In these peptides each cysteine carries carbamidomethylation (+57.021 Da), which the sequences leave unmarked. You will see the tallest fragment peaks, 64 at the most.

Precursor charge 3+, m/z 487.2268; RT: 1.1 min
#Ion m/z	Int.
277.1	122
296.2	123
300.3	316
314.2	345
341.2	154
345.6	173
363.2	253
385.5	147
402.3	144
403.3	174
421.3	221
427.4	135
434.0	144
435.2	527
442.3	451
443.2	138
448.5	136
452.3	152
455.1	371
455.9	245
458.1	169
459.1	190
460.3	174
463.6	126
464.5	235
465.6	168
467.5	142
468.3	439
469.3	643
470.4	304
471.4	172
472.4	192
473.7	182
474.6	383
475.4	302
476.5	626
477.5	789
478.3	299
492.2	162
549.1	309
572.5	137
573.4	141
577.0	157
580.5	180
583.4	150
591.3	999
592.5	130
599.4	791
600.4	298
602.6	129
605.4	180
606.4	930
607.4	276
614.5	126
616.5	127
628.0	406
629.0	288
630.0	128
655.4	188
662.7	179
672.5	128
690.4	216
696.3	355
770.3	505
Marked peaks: 363.2: y3+, 476.5: y4+, 591.3: y5+, 690.4: y6+, 403.3: y7++, 606.4: y10++, 492.2: b4+, 655.4: b5+, 770.3: b6+, 435.2: b7++, 549.1: b9++, 592.5: y5+ isotope
Interpretation: FTGWYDVDLSEK (confidence 99%)
Precursor mass error: -5.6 ppm
Intensity explained: 28%
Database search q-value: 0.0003
Measured neutral mass: 1458.659 Da
Order not shown by the fragments: F1-T2, G3-W4, S10-K12

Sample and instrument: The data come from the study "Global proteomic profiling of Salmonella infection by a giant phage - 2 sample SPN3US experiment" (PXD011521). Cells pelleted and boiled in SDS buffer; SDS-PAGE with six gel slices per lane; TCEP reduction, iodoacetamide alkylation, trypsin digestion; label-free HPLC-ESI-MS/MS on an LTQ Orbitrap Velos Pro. Proteolysis: trypsin. Measured on LTQ Orbitrap Velos. The fragment scans are low resolution (about ±0.5 m/z).